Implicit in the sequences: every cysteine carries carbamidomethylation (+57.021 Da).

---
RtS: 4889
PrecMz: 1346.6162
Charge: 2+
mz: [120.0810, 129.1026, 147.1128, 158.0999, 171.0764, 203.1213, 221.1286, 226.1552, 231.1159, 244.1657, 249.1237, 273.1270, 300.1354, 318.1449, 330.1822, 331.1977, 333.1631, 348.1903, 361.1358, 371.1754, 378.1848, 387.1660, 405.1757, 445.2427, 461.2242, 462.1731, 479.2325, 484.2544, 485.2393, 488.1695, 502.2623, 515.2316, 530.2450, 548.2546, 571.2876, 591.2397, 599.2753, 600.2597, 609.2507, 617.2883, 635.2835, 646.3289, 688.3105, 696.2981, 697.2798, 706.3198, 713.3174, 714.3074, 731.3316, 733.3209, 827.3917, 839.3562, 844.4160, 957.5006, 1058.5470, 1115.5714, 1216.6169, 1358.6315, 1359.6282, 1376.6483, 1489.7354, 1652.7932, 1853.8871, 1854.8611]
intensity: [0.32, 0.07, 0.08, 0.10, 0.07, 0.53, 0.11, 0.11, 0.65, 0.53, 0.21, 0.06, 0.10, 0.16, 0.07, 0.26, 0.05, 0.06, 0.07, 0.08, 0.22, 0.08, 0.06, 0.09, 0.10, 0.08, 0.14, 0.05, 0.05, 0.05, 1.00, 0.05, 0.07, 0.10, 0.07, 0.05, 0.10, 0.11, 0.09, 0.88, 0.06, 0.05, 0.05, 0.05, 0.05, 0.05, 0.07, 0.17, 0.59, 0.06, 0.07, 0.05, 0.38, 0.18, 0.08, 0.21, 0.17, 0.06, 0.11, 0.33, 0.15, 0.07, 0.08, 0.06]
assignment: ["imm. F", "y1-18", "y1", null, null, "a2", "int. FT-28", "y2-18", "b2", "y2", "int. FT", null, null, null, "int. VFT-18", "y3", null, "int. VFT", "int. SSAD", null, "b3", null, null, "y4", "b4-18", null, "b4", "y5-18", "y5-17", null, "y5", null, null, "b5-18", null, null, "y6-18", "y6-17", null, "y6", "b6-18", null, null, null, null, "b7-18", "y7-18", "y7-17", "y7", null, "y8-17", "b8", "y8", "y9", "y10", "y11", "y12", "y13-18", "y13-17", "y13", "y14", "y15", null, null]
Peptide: MVFTSSADGGSYICTGTLLNN[+0.9840]GNSPK (prob. 99%)
Modified residues: deamidation on N21 | Elemental formula: C113H178N30O42S2 | Theoretical neutral mass: 2691.2156 Da | Matched intensity: 85% | Bond coverage: 19 of 25 | Neutral mass: 2691.218 Da | Order not shown by the fragments: M1-V2, S5-D8, G9-S11

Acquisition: Digestion was done with trypsin. Measured on Q Exactive HF.